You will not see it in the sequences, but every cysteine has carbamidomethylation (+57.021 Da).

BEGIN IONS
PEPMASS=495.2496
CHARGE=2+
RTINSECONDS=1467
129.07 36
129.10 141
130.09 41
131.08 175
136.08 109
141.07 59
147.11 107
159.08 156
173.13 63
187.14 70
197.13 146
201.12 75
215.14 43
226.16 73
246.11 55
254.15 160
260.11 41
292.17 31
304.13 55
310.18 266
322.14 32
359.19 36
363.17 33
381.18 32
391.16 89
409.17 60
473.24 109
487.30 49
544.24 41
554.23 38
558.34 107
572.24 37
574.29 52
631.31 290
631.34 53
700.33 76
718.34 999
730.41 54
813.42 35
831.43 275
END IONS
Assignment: GTISGTYYK
Probability correct: 99%
Modified residues: none | Molecular formula: C45H68N10O15 | Calculated monoisotopic mass: 988.4866 Da | Precursor mass error: -1.9 ppm | Explained intensity: 84% | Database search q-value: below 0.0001 | Residues the ladder does not order: G1-T2
Annotation:
y6	718.34
y5	631.31
y7	831.43
y2	310.18
a2	131.08
b3-H2O	254.15
b2	159.08
internal-TI-H2O	197.13
y1-H2O	129.10
immonium Y	136.08
y3	473.24
y1	147.11
y6-H2O	700.33
internal-IS	201.12
internal-TI-CO	187.14
internal-IS-CO	173.13
internal-SGTY	409.17
b2-H2O	141.07
internal-SGT	246.11
internal-GTY-H2O	304.13
y4	574.29
internal-TI	215.14
y1-NH3	130.09
b4	359.19
y7-H2O	813.42
internal-GTY	322.14
y2-H2O	292.17

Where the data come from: The study covers Sulfurospirillum multivorans and Sulfurospirillum cavolei NBRC 109482. Enzyme used for proteolysis: trypsin. Measured on Orbitrap Fusion (HCD).